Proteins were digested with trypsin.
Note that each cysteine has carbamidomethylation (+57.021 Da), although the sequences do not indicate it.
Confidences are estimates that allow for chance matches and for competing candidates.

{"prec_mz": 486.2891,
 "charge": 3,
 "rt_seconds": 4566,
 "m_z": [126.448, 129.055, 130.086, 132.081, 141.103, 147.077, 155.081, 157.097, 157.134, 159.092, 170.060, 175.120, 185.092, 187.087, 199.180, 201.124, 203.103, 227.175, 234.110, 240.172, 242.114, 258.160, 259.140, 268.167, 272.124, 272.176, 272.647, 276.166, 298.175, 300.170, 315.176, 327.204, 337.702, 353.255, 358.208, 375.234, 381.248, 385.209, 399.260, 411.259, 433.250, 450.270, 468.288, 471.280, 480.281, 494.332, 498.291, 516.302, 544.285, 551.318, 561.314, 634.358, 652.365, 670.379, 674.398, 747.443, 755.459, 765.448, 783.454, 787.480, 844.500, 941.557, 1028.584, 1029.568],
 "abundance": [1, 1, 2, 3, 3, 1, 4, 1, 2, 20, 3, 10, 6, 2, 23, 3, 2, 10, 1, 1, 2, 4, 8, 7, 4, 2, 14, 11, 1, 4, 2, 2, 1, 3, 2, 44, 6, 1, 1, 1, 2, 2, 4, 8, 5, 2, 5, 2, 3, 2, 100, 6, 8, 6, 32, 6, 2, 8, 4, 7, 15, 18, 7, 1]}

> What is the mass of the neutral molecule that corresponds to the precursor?
1455.845 Da, where the mass equals 3 times (m/z − 1.00728).

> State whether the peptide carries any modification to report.
None to report.

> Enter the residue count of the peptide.
The peptide has 13 residues.

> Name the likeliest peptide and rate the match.
LLTTSPGLLWVTR
Certainty: 99%

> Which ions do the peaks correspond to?
561.314 y4+, 375.234 y3+, 674.398 y5+, 199.180 a2+, 159.092 imm. W, 941.557 y8+, 844.500 y7+, 272.647 y4-NH3++, 276.166 y2+, 175.120 y1+, 227.175 b2+, 471.280 y8++, 765.448 b8-H2O+, 652.365 b7-H2O+, 259.140 y2-NH3+, 1028.584 y9+, 268.167 int PGL, 787.480 y6+, 670.379 b7+, 185.092 int SP, 381.248 int PGLL, 498.291 b5-H2O+, 480.281 prec-H2O+++, 300.170 int LW, 155.081 int PG, 783.454 b8+, 201.124 int VT, 544.285 y4-NH3+, 516.302 b5+, 203.103 int TT, 272.176 int LW-CO, 242.114 int SPG, 358.208 y3-NH3+, 337.702 y5++, 157.097 int SP-CO, 411.259 b4-H2O+

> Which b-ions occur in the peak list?
b2, b5, b7 and b8.

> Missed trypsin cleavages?
The peptide contains none.

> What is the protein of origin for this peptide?
Polyketide synthase protein (SMACR_07685, A0A8S8ZY07), residues 1520 to 1532.